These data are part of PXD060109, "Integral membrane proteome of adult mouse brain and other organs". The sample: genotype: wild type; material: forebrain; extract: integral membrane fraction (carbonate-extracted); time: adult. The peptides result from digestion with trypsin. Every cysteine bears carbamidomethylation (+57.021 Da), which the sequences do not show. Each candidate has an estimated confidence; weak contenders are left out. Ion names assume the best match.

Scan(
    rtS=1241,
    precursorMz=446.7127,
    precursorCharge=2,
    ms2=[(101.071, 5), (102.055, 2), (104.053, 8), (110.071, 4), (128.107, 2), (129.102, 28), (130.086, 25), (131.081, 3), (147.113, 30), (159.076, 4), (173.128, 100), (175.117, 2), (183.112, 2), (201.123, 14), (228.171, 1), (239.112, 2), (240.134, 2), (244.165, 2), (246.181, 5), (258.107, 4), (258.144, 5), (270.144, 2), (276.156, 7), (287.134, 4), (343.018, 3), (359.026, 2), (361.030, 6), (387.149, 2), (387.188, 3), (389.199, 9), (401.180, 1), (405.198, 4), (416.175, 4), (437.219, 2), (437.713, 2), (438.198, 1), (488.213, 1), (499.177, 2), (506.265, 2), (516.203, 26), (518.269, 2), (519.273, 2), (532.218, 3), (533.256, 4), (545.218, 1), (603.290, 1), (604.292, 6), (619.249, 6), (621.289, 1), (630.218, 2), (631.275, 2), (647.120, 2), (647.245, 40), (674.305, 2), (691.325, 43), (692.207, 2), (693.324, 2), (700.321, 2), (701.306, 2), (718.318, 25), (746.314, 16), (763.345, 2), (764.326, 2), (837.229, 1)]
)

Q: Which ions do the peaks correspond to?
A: 147.113 = y1 +K, 246.181 = y2 +V, 506.265 = y4 +EM, 621.289 = y5 +D, 389.199 = y6++ +R, 516.203 = b4, 647.245 = b5 +M, 746.314 = b6 +V, 129.102 = y1-H2O, 130.086 = y1-NH3, 228.171 = y2-H2O, 499.177 = b4-NH3, 630.218 = b5-NH3, 619.249 = a5, 718.318 = a6, 438.198 = precursor-NH3++, 401.180 = int(RDE), 532.218 = int(RDEM), 102.055 = imm. E, 104.053 = imm. M

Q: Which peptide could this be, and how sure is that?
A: DRDEMVK (confidence 99%)
Likely co-fragmented peptide: SLSAQEEK/2 at m/z 446.22, with 201.123 = b2, 276.156 = y2, 405.198 = y3, 533.256 = y4, 604.292 = y5, 691.325 = y6